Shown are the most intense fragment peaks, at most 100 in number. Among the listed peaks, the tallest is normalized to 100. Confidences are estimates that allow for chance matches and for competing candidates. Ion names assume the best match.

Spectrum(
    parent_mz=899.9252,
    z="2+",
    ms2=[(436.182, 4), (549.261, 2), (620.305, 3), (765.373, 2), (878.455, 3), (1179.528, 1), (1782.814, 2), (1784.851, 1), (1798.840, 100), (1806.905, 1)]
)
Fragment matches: y3 (436.182), y4 (549.261), y5 (620.305), b6 (765.373), b7 (878.455), b10 (1179.528), precursor (1798.840)
Proposed sequence: RVVC(cam)SYLGEN(deam)ALC(cam)EK
Assignment confidence: 85%
Close rivals: other - 15%
Formula: C75H123N21O26S2
Monoisotopic mass: 1797.8390 Da
Precursor error: -1.7 ppm
Explained intensity: 97%
Neutral mass: 1797.836 Da
Order taken from the database: R1-Y6, G8-N10, C13-K15

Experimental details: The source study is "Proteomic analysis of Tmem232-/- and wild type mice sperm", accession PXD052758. Biological source: Mus musculus. Sample details: material: sperm from caudal epididymis; time: 8 weeks old; multiplexed genotypes: Tmem232 knockout and wild type. Enzyme: trypsin. The experiment used timsTOF Pro as its mass spectrometer. Fragment peaks have been charge-reduced to 1+ wherever their charge could be determined.